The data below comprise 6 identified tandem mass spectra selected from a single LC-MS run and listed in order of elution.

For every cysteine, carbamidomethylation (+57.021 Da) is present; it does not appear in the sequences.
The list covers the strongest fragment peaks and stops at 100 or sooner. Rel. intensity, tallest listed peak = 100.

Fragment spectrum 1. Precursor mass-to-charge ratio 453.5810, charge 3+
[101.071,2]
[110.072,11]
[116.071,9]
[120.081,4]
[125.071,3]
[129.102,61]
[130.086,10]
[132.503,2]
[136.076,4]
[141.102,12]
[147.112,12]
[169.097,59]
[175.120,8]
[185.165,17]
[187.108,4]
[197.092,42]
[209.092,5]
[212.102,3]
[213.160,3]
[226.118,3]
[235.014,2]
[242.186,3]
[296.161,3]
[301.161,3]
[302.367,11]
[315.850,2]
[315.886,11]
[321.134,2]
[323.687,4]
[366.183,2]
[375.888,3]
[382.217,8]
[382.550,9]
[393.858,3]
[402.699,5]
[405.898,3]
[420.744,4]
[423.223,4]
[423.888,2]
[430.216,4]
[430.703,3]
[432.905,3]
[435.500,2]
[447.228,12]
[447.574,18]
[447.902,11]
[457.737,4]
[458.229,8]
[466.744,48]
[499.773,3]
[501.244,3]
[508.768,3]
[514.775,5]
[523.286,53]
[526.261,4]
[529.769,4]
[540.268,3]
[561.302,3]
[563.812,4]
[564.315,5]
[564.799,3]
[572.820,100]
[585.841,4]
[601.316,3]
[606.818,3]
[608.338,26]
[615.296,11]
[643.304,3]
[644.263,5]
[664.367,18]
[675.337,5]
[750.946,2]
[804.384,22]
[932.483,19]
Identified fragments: 147.112 -> y1; 561.302 -> y4; 675.337 -> y5; 804.384 -> y6; 402.699 -> y6²⁺; 932.483 -> y7; 466.744 -> y7²⁺; 523.286 -> y8²⁺; 572.820 -> y9²⁺; 382.217 -> y9³⁺; 608.338 -> y10²⁺; 405.898 -> y10³⁺; 606.818 -> b10²⁺; 129.102 -> y1-H2O; 130.086 -> y1-NH3; 457.737 -> y7-H2O²⁺; 458.229 -> y7-NH3²⁺; 514.775 -> y8-NH3²⁺; 563.812 -> y9-H2O²⁺; 564.315 -> y9-NH3²⁺; 197.092 -> b2-H2O; 296.161 -> b3-H2O; 116.071 -> a1; 187.108 -> a2; 447.574 -> parent-H2O³⁺; 447.902 -> parent-NH3³⁺; 185.165 -> internal VI-CO; 213.160 -> internal VI; 242.186 -> internal IK; 382.550 -> y9³⁺ 13C
Interpretation: [Acetyl]-TAVIKENEREK
P(correct): 0.99
Calculated monoisotopic mass: 1357.7201 Da
Bond coverage: 8 of 10
Species: Homo sapiens

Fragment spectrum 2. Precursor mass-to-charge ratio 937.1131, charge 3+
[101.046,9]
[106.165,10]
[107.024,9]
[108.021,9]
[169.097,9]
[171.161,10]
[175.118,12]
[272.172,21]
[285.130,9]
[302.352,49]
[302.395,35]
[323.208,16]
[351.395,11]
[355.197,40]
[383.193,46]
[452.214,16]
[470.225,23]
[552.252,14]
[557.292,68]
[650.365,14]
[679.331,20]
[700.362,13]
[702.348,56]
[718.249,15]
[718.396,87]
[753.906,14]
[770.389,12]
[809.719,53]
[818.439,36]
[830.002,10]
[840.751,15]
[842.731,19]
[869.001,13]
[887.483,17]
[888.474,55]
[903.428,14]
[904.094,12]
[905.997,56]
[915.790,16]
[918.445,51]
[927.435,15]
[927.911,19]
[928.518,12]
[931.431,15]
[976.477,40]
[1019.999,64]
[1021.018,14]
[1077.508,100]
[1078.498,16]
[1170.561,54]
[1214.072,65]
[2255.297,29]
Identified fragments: 175.118 -> y1; 272.172 -> y2; 557.292 -> y10²⁺; 718.396 -> y13²⁺; 753.906 -> y14²⁺; 818.439 -> y15²⁺; 976.477 -> y19²⁺; 1019.999 -> y20²⁺; 1077.508 -> y21²⁺; 1170.561 -> y22²⁺; 1214.072 -> y23²⁺; 383.193 -> b4; 470.225 -> b5; 452.214 -> b5-H2O; 355.197 -> a4; 931.431 -> parent-NH3³⁺; 169.097 -> internal AP; 323.208 -> internal PPK
Interpretation: [Gln->pyro-Glu]-QATVSWDSGGSDEAPPKPSRPGYPSPR
P(correct): 0.90
Calculated monoisotopic mass: 2808.3103 Da
Bond coverage: 11 of 26
Species: Homo sapiens

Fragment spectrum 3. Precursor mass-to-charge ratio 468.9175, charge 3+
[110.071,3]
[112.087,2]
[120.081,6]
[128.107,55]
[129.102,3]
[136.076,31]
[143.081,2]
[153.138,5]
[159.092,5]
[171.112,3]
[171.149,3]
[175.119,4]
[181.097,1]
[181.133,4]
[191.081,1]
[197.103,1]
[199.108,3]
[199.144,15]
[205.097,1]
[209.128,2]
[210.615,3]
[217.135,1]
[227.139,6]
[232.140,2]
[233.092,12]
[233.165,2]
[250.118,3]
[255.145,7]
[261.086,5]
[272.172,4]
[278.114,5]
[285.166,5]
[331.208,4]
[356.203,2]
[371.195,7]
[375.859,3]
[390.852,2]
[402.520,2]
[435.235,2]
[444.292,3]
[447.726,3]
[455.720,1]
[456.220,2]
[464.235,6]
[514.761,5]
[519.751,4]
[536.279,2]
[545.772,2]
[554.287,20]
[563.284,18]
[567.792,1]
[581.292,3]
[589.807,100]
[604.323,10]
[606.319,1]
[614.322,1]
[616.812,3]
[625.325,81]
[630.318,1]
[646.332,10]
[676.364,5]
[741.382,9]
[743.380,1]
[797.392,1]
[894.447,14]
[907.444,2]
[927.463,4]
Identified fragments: 175.119 -> y1; 272.172 -> y2; 435.235 -> y3; 536.279 -> y4; 797.392 -> y6; 894.447 -> y7; 447.726 -> y7²⁺; 554.287 -> y9²⁺; 589.807 -> y10²⁺; 625.325 -> y11²⁺; 227.139 -> b2; 255.145 -> y2-NH3; 545.772 -> y9-NH3²⁺; 581.292 -> y10-NH3²⁺; 616.812 -> y11-NH3²⁺; 209.128 -> b2-H2O; 128.107 -> a1; 199.144 -> a2; 143.081 -> internal AA; 285.166 -> internal AGR; 356.203 -> internal AAGR; 112.087 -> immonium R-NH3; 120.081 -> immonium F; 136.076 -> immonium Y
Interpretation: [Acetyl]-LAAGRPFNTYPR
P(correct): 0.99
Calculated monoisotopic mass: 1403.7310 Da
Bond coverage: 9 of 11
Species: Homo sapiens

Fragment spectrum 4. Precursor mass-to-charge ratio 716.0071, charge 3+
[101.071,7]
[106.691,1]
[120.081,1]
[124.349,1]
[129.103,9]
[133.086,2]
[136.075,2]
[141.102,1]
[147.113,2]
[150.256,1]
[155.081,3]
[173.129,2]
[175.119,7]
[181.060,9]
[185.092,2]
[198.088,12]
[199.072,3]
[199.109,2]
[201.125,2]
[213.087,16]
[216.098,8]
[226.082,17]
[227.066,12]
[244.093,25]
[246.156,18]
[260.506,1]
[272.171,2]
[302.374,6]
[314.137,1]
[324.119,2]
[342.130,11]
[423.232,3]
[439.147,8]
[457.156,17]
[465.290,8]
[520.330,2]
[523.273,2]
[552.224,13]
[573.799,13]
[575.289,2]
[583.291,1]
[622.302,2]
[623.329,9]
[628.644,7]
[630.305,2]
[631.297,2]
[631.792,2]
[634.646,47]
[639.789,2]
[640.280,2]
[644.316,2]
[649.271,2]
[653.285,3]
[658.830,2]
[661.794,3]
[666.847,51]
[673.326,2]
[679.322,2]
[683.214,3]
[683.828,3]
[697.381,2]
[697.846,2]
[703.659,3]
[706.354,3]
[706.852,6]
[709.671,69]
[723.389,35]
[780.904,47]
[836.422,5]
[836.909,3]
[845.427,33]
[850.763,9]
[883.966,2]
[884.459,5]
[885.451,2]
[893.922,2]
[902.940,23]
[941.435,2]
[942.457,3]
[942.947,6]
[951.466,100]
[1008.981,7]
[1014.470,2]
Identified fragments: 175.119 -> y1; 246.156 -> y2; 423.232 -> y7²⁺; 523.273 -> y9²⁺; 573.799 -> y10²⁺; 623.329 -> y11²⁺; 666.847 -> y12²⁺; 723.389 -> y13²⁺; 780.904 -> y14²⁺; 845.427 -> y15²⁺; 902.940 -> y16²⁺; 951.466 -> y17²⁺; 634.646 -> y17³⁺; 1008.981 -> y18²⁺; 244.093 -> b2; 836.422 -> y15-H2O²⁺; 836.909 -> y15-NH3²⁺; 942.457 -> y17-H2O²⁺; 942.947 -> y17-NH3²⁺; 226.082 -> b2-H2O; 227.066 -> b2-NH3; 324.119 -> b3-NH3; 439.147 -> b4-NH3; 683.214 -> b6-NH3; 941.435 -> b17-H2O²⁺; 101.071 -> a1; 216.098 -> a2; 709.671 -> parent-H2O³⁺; 173.129 -> internal IS-CO; 185.092 -> internal DP-CO; 201.125 -> internal IS; 213.087 -> internal DP; 342.130 -> internal PDE; 457.156 -> internal DPDE
Interpretation: QDPDEDISVTAESVRQEAR via the M+1 peak
P(correct): 0.90
Calculated monoisotopic mass: 2143.9982 Da
Bond coverage: 13 of 18
Species: Homo sapiens

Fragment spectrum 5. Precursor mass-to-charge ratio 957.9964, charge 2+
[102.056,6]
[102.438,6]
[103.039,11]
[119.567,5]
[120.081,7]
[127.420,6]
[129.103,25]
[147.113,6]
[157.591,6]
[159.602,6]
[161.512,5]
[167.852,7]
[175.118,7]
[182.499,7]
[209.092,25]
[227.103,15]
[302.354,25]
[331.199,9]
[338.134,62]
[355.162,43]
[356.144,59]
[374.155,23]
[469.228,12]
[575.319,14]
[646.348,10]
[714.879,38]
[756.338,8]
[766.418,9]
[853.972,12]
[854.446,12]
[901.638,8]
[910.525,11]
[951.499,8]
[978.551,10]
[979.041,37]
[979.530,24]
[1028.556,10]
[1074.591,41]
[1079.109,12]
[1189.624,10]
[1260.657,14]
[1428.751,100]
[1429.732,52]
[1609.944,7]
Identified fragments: 147.113 -> y1; 331.199 -> y3; 575.319 -> y5; 1074.591 -> y10; 1189.624 -> y11; 1260.657 -> y12; 1428.751 -> y14; 714.879 -> y14²⁺; 374.155 -> b3; 129.103 -> y1-H2O; 227.103 -> b2-H2O; 356.144 -> b3-H2O; 469.228 -> b4-H2O; 355.162 -> internal PAAD; 102.056 -> immonium E; 120.081 -> immonium F
Interpretation: [Acetyl]-TTELPAADPFALAPFPSK
P(correct): 0.99
Calculated monoisotopic mass: 1913.9775 Da
Bond coverage: 8 of 17
Species: Homo sapiens

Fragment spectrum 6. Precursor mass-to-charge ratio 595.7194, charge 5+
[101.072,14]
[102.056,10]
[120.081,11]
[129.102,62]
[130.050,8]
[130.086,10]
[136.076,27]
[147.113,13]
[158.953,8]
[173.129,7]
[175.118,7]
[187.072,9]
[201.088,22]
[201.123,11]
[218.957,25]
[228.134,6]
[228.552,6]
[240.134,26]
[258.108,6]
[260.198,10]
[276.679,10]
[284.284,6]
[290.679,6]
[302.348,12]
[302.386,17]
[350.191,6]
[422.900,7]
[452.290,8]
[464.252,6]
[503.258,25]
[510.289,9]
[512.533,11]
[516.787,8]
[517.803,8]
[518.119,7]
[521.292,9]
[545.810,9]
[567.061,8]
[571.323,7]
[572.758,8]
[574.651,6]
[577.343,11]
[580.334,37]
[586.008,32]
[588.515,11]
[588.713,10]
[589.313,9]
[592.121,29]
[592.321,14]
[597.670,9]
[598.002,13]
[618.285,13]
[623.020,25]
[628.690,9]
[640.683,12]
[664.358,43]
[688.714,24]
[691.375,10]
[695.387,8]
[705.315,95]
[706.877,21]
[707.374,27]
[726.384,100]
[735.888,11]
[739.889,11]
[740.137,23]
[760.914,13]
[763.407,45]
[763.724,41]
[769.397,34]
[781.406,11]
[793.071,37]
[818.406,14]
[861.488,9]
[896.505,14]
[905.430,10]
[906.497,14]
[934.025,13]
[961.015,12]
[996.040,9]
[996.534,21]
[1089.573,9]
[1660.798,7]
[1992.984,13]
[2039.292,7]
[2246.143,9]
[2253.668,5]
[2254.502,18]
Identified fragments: 147.113 -> y1; 260.198 -> y2; 577.343 -> y5; 691.375 -> y6; 906.497 -> y8; 510.289 -> y9²⁺; 545.810 -> y10²⁺; 695.387 -> y13²⁺; 760.914 -> y14²⁺; 597.670 -> y17³⁺; 640.683 -> y18³⁺; 996.040 -> y19²⁺; 664.358 -> y19³⁺; 707.374 -> y20³⁺; 726.384 -> y21³⁺; 769.397 -> y22³⁺; 793.071 -> y23³⁺; 129.102 -> y1-H2O; 130.086 -> y1-NH3; 240.134 -> b2-NH3; 452.290 -> b4-NH3; 580.334 -> b5-NH3; 290.679 -> b5-NH3²⁺; 101.072 -> a1; 592.121 -> parent-NH3⁵⁺; 258.108 -> internal AEG; 102.056 -> immonium E; 136.076 -> immonium Y; 592.321 -> parent-NH3⁵⁺ 13C; 598.002 -> y17³⁺ 13C; 996.534 -> y19²⁺ 13C
Interpretation: QKIVQAEGEAEAAKMLGEALSKNPGYIK via the M+1 peak
P(correct): 0.85
Calculated monoisotopic mass: 2972.5641 Da
Bond coverage: 16 of 27
Species: Homo sapiens

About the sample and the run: The sample was prepared from Homo sapiens. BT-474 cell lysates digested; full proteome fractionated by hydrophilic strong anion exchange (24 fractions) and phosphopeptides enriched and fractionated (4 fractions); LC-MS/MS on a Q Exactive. Recorded for this sample: material: cultured breast cancer cells. For digestion, trypsin was used. Fragmented by HCD.